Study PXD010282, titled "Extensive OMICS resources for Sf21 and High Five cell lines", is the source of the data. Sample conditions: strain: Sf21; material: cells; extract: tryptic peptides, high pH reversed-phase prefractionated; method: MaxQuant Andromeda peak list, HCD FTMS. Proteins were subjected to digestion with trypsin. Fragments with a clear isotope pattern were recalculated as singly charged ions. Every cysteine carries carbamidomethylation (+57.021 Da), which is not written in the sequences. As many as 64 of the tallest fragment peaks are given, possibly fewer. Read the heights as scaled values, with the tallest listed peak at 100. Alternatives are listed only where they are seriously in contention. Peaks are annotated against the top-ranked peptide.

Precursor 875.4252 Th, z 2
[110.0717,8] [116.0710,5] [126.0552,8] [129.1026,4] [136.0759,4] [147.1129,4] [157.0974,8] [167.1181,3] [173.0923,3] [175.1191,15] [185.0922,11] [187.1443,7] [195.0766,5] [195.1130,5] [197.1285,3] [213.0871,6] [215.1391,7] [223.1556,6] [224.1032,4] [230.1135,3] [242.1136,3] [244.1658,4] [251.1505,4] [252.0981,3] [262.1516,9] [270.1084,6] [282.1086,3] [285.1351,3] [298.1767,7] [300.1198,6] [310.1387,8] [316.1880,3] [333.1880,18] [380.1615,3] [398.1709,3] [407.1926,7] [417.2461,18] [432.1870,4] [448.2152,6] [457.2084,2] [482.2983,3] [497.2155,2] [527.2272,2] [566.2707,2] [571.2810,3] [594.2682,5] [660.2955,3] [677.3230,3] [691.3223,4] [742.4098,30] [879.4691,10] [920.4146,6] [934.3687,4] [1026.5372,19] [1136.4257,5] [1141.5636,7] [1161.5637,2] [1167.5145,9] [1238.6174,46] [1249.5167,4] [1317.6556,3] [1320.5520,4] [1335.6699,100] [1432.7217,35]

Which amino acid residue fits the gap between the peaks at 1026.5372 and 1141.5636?
The residue matching the gap of 115.0264 is aspartate (D), residue mass 115.0269.

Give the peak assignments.
175.1191: y1 +R, 417.2461: y3 +LE, 742.4098: y6 +PLD, 879.4691: y7 +H, 1026.5372: y8 +F, 1141.5636: y9 +D, 571.2810: y9++, 1238.6174: y10 +P, 1335.6699: y11 +P, 1432.7217: y12 +P, 1317.6556: y11-H2O, 213.0871: b2-H2O, 300.1198: b3-H2O, 157.0974: internal SP-CO, 167.1181: internal PP-CO, 185.0922: internal SP, 195.1130: internal PP, 285.1351: internal FH, 310.1387: internal PPD, 407.1926: internal PPPD, 457.2084: internal PPDF, 497.2155: internal PDFH, 594.2682: internal PPDFH, 691.3223: internal PPPDFH, 110.0717: imm(H)

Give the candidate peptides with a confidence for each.
ETSPPPDFHPLDLER (almost certain)